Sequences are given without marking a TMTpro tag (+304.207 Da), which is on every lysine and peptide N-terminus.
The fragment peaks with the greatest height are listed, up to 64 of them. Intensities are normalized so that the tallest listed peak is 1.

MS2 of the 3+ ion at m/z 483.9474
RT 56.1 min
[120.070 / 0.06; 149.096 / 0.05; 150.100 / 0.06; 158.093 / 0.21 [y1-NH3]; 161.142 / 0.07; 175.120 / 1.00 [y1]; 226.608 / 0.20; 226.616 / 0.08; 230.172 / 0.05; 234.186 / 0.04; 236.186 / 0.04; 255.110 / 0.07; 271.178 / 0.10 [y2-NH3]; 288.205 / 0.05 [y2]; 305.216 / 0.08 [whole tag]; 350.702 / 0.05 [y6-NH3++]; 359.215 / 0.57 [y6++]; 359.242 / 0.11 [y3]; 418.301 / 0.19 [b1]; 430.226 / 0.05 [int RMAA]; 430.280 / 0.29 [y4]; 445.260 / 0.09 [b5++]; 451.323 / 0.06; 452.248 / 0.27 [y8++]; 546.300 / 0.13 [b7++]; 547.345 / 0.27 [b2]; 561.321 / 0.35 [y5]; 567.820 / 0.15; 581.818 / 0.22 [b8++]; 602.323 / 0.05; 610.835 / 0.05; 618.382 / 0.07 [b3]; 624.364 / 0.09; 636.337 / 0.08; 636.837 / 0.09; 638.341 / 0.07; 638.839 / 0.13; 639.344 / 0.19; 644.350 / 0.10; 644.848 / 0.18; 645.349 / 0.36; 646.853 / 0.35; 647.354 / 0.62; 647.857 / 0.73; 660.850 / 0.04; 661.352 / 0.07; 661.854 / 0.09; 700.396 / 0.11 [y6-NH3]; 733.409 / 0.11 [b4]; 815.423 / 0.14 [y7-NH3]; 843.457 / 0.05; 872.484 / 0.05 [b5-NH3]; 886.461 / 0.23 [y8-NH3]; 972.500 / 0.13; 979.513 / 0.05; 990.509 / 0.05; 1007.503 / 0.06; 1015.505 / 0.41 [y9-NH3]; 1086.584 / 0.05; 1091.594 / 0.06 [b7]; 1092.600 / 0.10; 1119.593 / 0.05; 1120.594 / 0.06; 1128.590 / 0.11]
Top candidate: LEADRMAALR - almost certain
Mods: only the fixed ones
Elemental formula: C55[13C]7H109N17[15N]2O18S
Theoretical neutral mass: 1448.8094 Da
Error: +7.5 ppm
Backbone bonds with an ion: 9 of 9
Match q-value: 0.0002
Organism: Mus musculus

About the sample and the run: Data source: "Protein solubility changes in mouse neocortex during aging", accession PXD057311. Material from Mus musculus was analysed. Neocortex tissue fractions run on short gels, in-gel trypsin digestion, TMT 18-plex labelling, pooling, basic pH reverse phase fractionation, nano C18 LC-MS/MS (90 min gradient) in data-dependent HCD mode on an Orbitrap. The sample: run type: fraction series; material: neocortex; fraction: basic pH fraction 64. Digested with trypsin. The instrument was Orbitrap Exploris 480, and the fragmentation method was HCD.